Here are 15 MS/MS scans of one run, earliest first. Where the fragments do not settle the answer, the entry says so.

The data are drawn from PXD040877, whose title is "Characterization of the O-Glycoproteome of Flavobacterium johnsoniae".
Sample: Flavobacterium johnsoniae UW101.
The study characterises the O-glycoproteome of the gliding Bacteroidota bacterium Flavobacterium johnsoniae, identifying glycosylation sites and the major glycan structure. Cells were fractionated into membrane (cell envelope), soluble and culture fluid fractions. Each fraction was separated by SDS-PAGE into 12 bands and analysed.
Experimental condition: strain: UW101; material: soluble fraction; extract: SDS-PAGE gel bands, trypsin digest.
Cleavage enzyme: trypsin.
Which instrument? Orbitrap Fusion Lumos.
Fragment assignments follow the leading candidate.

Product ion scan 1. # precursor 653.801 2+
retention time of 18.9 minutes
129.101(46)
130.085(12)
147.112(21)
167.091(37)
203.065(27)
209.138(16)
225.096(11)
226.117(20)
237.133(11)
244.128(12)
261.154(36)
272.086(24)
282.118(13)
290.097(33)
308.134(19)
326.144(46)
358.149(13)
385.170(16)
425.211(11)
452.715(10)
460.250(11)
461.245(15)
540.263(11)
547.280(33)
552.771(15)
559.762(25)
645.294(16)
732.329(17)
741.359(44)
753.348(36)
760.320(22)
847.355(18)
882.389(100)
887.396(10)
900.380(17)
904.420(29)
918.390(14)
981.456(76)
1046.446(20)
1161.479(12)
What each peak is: y1-H2O at 129.101 | y1-NH3 at 130.085 | y1 at 147.112 | b2 at 203.065 | y2-NH3 at 244.128 | y2 at 261.154 | b3-H2O at 272.086 | int(H[Carbamidomethyl]S) at 282.118 | b3 at 290.097 | int(YH[Carbamidomethyl]) at 358.149 | b4-H2O at 385.170 | y7²⁺ at 452.715 | y4 at 460.250 | y5 at 547.280 | y9²⁺ at 552.771 | p-NH3²⁺ at 645.294 | a6 at 732.329 | y6 at 741.359 | b6 at 760.320 | b7 at 847.355 | y7-NH3 at 887.396 | b8-H2O at 900.380 | y7 at 904.420 | b8 at 918.390 | b9 at 1046.446
Peptide call: SDSLYH[Carbamidomethyl]SAQNK (prob. 90%)

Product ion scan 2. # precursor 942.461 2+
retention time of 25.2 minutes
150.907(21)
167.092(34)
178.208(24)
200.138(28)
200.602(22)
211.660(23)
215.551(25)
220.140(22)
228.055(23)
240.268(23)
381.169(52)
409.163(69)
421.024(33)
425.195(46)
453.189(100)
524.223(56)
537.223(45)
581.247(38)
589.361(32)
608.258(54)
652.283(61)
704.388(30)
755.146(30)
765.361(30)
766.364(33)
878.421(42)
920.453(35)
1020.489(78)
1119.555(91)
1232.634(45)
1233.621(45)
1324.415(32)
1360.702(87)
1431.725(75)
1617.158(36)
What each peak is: int(AK) at 200.138 | a4 at 425.195 | b4 at 453.189 | b5 at 524.223 | b6 at 581.247 | y6 at 589.361 | b7 at 652.283 | y7 at 704.388 | b8 at 765.361 | y11 at 1020.489 | y12 at 1119.555 | y13 at 1232.634 | y15 at 1360.702 | y16 at 1431.725
Peptide call: [Delta:H(2)C(2)]-TMGHAGAIVGGSDDTAAAKK (prob. 40%)

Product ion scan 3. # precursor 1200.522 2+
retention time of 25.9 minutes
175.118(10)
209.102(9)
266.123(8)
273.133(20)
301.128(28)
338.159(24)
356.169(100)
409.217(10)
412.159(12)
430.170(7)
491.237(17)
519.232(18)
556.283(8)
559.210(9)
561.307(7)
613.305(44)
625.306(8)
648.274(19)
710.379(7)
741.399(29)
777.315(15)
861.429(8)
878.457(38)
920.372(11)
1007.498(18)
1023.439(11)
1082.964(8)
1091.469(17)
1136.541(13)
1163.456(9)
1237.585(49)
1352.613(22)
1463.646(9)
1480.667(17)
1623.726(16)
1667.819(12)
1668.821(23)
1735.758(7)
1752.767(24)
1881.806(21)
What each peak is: y1 at 175.118 | int(AH) at 209.102 | int(HY-CO) at 273.133 | int(HY) at 301.128 | b3-H2O at 338.159 | b3 at 356.169 | y3 at 409.217 | int(HYE-H2O) at 412.159 | int(HYE) at 430.170 | a4 at 491.237 | b4 at 519.232 | y4 at 556.283 | int(HYEE) at 559.210 | y5 at 613.305 | b5 at 648.274 | y6 at 741.399 | b6 at 777.315 | y7-NH3 at 861.429 | y7 at 878.457 | b7 at 920.372 | y8 at 1007.498 | y17-NH3²⁺ at 1082.964 | y17²⁺ at 1091.469 | y9 at 1136.541 | b9 at 1163.456 | y10 at 1237.585 | y11 at 1352.613 | y12-NH3 at 1463.646 | y12 at 1480.667 | y13 at 1623.726 | y14-NH3 at 1735.758 | y14 at 1752.767 | y15 at 1881.806
Peptide call: FAHYEEE[Methyl]QDTEEHKGFFSR (prob. 90%)

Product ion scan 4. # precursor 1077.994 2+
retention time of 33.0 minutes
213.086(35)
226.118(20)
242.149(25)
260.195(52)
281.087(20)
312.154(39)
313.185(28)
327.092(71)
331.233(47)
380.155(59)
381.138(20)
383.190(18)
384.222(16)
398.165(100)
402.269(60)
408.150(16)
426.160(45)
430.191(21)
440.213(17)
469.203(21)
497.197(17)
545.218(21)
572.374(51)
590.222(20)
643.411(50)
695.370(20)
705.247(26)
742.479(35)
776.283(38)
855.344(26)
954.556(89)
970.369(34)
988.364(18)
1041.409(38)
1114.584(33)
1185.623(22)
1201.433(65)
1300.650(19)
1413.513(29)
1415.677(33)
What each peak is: int(PD) at 213.086 | int(AGL) at 242.149 | y2 at 260.195 | int(PDV) at 312.154 | int(AGLA) at 313.185 | b4 at 327.092 | y3 at 331.233 | int(PDVA) at 383.190 | a5 at 398.165 | y4 at 402.269 | b5-H2O at 408.150 | b5 at 426.160 | int(ADKD) at 430.191 | int(PDVAG) at 440.213 | a6 at 469.203 | b6 at 497.197 | y6 at 572.374 | y7 at 643.411 | y8 at 742.479 | b9 at 855.344 | y10 at 954.556 | b10 at 970.369 | b11 at 1041.409 | y11 at 1114.584 | y12 at 1185.623 | b12 at 1201.433 | y13 at 1300.650 | b14 at 1413.513 | y14 at 1415.677
Peptide call: D[Dehydrated]GDGVADKDDAC[Carbamidomethyl]PDVAGLAALK (prob. 45%) or DGD[Dehydrated]GVADKDDAC[Carbamidomethyl]PDVAGLAALK (prob. 45%)

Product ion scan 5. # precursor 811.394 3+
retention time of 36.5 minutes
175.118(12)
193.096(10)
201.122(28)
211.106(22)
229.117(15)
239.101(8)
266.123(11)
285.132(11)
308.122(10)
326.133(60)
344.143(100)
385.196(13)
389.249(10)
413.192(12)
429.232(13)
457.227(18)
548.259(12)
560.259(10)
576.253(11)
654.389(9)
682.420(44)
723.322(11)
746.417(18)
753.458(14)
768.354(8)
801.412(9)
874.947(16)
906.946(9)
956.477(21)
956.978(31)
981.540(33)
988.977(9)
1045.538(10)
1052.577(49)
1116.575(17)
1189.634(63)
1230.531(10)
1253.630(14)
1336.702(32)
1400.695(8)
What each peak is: y1 at 175.118 | a2 at 201.122 | b2-H2O at 211.106 | b2 at 229.117 | int(AGH) at 266.123 | int(HF) at 285.132 | b3-H2O at 326.133 | b3 at 344.143 | y3 at 389.249 | int(FAGH) at 413.192 | a4 at 429.232 | b4 at 457.227 | y6-CH4SO at 682.420 | y6 at 746.417 | y7-CH4SO at 753.458 | y16-CH4SO²⁺ at 874.947 | y16²⁺ at 906.946 | y9-CH4SO at 981.540 | y9 at 1045.538 | y10-CH4SO at 1052.577 | y10 at 1116.575 | y11-CH4SO at 1189.634 | y11 at 1253.630 | y12-CH4SO at 1336.702 | y12 at 1400.695
Peptide call: [Acetyl]-VSDIYFAGHFHANNAPM[Oxidation]ILTR (prob. 85%)

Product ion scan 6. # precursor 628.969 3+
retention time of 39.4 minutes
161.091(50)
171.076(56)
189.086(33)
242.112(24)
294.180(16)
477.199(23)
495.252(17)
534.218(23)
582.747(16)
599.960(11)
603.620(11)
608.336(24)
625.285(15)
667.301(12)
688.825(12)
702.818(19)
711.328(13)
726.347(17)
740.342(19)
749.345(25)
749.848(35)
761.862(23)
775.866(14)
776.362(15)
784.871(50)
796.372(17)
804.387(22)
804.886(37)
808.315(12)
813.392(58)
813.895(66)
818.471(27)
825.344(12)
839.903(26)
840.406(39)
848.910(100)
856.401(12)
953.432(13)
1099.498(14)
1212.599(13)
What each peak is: a2 at 161.091 | b2-H2O at 171.076 | b2 at 189.086 | b3-H2O at 242.112 | y2 at 294.180 | y4 at 495.252 | y17³⁺ at 599.960 | y5 at 608.336 | y14-H2O²⁺ at 775.866 | y14-NH3²⁺ at 776.362 | y14²⁺ at 784.871 | y15-H2O²⁺ at 804.387 | y15-NH3²⁺ at 804.886 | y15²⁺ at 813.392 | y15²⁺+i at 813.895 | y7 at 818.471 | y16-H2O²⁺ at 839.903 | y16-NH3²⁺ at 840.406 | y16²⁺ at 848.910 | y9 at 1099.498 | y10 at 1212.599
Peptide call: STAGGGEIIENPILSNFK plus a calcium ion in place of two protons (+37.947 Da), site not determined (prob. 90%)

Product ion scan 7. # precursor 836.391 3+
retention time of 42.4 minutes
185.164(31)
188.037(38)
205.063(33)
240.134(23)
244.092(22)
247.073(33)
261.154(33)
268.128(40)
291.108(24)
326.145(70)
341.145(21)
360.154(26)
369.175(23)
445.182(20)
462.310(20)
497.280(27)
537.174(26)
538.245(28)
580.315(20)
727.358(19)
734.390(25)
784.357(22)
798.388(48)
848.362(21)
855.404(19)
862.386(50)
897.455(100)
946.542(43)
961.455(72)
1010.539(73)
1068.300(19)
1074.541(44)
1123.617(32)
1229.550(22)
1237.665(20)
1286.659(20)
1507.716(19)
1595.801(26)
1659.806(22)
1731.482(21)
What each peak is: b2 at 205.063 | y2 at 261.154 | b5-CH4SO at 326.145 | int(MDL) at 360.154 | y4 at 497.280 | b9-CH4SO at 784.357 | b9 at 848.362 | b10-CH4SO at 855.404 | y7 at 862.386 | y8 at 961.455 | y9 at 1074.541 | y15 at 1659.806
Peptide call: GM[Oxidation]GGAMDLVASAENIIVAMM[Dioxidation]HVNK (prob. 20%) or GM[Oxidation]GGAMDLVASAENIIVAM[Dioxidation]MHVNK (prob. 15%)

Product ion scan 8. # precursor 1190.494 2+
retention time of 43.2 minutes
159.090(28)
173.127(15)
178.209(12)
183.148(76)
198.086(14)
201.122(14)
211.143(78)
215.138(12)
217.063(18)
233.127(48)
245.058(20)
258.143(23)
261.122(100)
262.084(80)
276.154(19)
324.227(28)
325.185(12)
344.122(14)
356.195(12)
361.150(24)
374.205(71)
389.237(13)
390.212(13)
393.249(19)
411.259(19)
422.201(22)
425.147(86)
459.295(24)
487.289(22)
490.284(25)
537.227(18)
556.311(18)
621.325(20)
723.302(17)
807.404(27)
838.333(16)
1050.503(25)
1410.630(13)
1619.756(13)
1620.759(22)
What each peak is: imm(W) at 159.090 | a2 at 233.127 | b2 at 261.122 | int(PII) at 324.227 | b3-H2O at 356.195 | b3 at 374.205 | int(PIIS) at 411.259 | y3 at 422.201 | a4 at 459.295 | b4 at 487.289 | y4 at 537.227 | b5-H2O at 556.311 | y5 at 723.302 | y6 at 838.333
Peptide call: YPIISIEDGM[Oxidation]YEDDWDGW[Dioxidation]K (prob. 35%)

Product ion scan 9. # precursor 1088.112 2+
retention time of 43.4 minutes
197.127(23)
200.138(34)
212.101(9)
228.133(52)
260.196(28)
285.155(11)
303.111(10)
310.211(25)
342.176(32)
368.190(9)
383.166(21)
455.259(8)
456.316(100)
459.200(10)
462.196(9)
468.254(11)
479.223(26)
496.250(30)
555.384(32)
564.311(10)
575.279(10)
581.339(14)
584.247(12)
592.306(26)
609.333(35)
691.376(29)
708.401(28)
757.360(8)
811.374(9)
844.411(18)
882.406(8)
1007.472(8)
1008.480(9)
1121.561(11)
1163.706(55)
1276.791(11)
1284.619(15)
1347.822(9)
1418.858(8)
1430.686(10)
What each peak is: -
Peptide call: no confident match

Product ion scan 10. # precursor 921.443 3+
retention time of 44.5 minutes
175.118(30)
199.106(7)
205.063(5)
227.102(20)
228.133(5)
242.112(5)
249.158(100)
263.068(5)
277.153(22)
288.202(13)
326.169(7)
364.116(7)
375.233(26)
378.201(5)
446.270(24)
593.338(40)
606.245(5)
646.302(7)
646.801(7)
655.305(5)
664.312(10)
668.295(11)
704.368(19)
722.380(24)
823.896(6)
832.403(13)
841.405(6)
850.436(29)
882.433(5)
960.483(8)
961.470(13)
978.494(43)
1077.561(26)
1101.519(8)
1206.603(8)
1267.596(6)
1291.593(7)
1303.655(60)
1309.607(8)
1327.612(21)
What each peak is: y1 at 175.118 | int(TP) at 199.106 | int(M[Oxidation]G) at 205.063 | int(VQ) at 228.133 | a2 at 249.158 | int(DM[Oxidation]) at 263.068 | b2 at 277.153 | y2 at 288.202 | int(TDM[Oxidation]) at 364.116 | y3 at 375.233 | b3 at 378.201 | y4 at 446.270 | y5 at 593.338 | int(PE[Cation:Al]VQQ) at 606.245 | y11-H2O²⁺ at 655.305 | y11²⁺ at 664.312 | y6-H2O at 704.368 | y6 at 722.380 | y7 at 850.436 | y8-H2O at 960.483 | y8-NH3 at 961.470 | y8 at 978.494 | y9 at 1077.561 | y11-H2O at 1309.607 | y11 at 1327.612
Peptide call: YITDM[Oxidation]GGIAVTPSIPEVQQEFASLR + an aluminium ion in place of three protons (+23.958 Da) (site open) (prob. 85%)

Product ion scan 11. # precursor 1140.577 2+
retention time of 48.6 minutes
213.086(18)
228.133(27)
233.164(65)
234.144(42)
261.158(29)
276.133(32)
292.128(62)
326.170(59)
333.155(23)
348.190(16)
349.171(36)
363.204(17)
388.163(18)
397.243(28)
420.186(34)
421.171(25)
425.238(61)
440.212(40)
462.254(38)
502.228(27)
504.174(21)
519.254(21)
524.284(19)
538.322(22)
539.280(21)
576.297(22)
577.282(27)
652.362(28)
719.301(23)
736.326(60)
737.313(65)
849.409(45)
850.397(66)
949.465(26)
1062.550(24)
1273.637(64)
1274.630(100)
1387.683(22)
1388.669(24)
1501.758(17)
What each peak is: int(PD) at 213.086 | int(QV) at 228.133 | a2 at 233.164 | y2 at 234.144 | b2 at 261.158 | int(FQ) at 276.133 | int(SGF) at 292.128 | int(PDL) at 326.170 | int(GFQ) at 333.155 | b3 at 348.190 | y3 at 349.171 | int(SGFQ) at 420.186 | int(PDLV) at 425.238 | int(LNPD) at 440.212 | y4 at 462.254 | int(IC[Carbamidomethyl]N[Deamidated]L) at 502.228 | int(C[Carbamidomethyl]N[Deamidated]LD) at 504.174 | int(PDLVI) at 538.322 | y5 at 577.282 | y6-H2O at 719.301 | y6 at 737.313 | y7 at 850.397 | y8 at 949.465 | y9 at 1062.550 | y11 at 1274.630 | y12 at 1388.669 | y13 at 1501.758
Peptide call: FISGFQVLNPDLVIC[Carbamidomethyl]N[Deamidated]LDSK (prob. 90%)

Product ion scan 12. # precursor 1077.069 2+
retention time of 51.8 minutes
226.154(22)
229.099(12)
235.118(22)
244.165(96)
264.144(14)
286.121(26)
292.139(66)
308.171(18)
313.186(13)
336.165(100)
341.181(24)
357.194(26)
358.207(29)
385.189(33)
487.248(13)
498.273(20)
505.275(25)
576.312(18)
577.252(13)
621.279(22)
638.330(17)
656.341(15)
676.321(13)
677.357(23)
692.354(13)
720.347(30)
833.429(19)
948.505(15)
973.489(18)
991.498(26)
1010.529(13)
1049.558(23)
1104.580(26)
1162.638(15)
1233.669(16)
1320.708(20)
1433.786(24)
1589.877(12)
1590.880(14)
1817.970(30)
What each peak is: y2-H2O at 226.154 | int(PM) at 229.099 | int(HP) at 235.118 | y2 at 244.165 | int(PMG) at 286.121 | a3 at 308.171 | b3 at 336.165 | y3-NH3 at 341.181 | y3 at 358.207 | int(PMGV) at 385.189 | b10-H2O²⁺ at 487.248 | int(PMGVL) at 498.273 | y4 at 505.275 | y5 at 576.312 | b6 at 621.279 | y6 at 677.357 | a7 at 692.354 | b7 at 720.347 | b8 at 833.429 | y9 at 948.505 | b10-H2O at 973.489 | b10 at 991.498 | y10 at 1049.558 | b11 at 1104.580 | y11 at 1162.638 | y12 at 1233.669 | y13 at 1320.708 | y14 at 1433.786 | y16 at 1589.877 | y16+i at 1590.880 | y18 at 1817.970
Peptide call: [Delta:H(2)C(2)]-TAHPMGVLSALTSALTAFNPK (prob. 85%)

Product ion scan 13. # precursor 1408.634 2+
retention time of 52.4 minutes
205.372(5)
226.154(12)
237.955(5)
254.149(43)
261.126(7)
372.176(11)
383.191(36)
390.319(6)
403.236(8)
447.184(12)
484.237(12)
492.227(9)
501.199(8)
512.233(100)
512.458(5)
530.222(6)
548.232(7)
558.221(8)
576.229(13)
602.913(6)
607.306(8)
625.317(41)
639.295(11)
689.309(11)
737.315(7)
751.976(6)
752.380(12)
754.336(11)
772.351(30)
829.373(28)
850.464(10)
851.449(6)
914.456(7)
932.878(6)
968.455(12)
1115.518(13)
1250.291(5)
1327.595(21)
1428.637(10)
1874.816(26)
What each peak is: a2 at 226.154 | b2 at 254.149 | int(LM[Oxidation]) at 261.126 | int(EEL) at 372.176 | b3 at 383.191 | int(PSFD) at 447.184 | a4 at 484.237 | y4 at 492.227 | b4 at 512.233 | int(PSFDT) at 548.232 | int(PDFSE) at 576.229 | b5-H2O at 607.306 | b5 at 625.317 | y5 at 639.295 | int(PDFSEL) at 689.309 | y6 at 752.380 | b6-H2O at 754.336 | b6 at 772.351 | b7 at 829.373 | y8 at 968.455 | y9 at 1115.518 | y11 at 1327.595 | y12 at 1428.637 | y16 at 1874.816
Peptide call: [Delta:H(2)C(2)]-VQEELM[Oxidation]GIPSFDTPDFSELFSEEK (prob. 90%)

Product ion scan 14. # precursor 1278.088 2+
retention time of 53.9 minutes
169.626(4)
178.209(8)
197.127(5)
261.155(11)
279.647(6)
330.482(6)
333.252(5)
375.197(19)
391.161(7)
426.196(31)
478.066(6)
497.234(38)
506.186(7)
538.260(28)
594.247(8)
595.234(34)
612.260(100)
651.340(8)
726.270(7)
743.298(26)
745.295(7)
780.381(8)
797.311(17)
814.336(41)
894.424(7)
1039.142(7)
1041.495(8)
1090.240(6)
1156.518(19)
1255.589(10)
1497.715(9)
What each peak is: b2 at 197.127 | y3 at 261.155 | y4 at 375.197 | int(FNE) at 391.161 | b4 at 426.196 | b5 at 497.234 | int(DFNE) at 506.186 | y5 at 538.260 | b6-H2O at 594.247 | b6-NH3 at 595.234 | b6 at 612.260 | y6 at 651.340 | b7-NH3 at 726.270 | b7 at 743.298 | y7 at 780.381 | b8-NH3 at 797.311 | b8 at 814.336 | y8 at 894.424 | y9 at 1041.495 | y10 at 1156.518 | y11 at 1255.589 | y13 at 1497.715
Peptide call: [Delta:H(2)C(2)]-LGDNADMAMIELVDFNELYNGGK (prob. 90%)

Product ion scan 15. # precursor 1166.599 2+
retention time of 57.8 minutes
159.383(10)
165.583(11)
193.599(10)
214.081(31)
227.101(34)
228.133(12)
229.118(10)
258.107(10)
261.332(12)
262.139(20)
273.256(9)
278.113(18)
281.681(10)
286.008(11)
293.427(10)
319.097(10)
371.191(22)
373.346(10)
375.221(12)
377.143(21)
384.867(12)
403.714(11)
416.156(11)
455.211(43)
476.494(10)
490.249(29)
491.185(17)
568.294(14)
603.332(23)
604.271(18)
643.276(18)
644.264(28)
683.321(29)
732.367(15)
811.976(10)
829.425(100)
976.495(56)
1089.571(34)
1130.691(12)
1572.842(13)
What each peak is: b2 at 214.081 | int(PE) at 227.101 | int(NL) at 228.133 | int(ID) at 229.118 | int(EQ) at 258.107 | y2 at 262.139 | int(NY) at 278.113 | int(LEQ) at 371.191 | y3 at 375.221 | b3 at 377.143 | int(PEID) at 455.211 | y4 at 490.249 | b4 at 491.185 | int(PEIDI) at 568.294 | y5 at 603.332 | b5 at 604.271 | b6-H2O at 643.276 | b6-NH3 at 644.264 | int(PEIDID) at 683.321 | y6 at 732.367 | y7 at 829.425 | y8 at 976.495 | y9 at 1089.571 | y13 at 1572.842
Peptide call: [Acetyl]-GNYNLGVLEQIIFPEIDIDK (prob. 75%)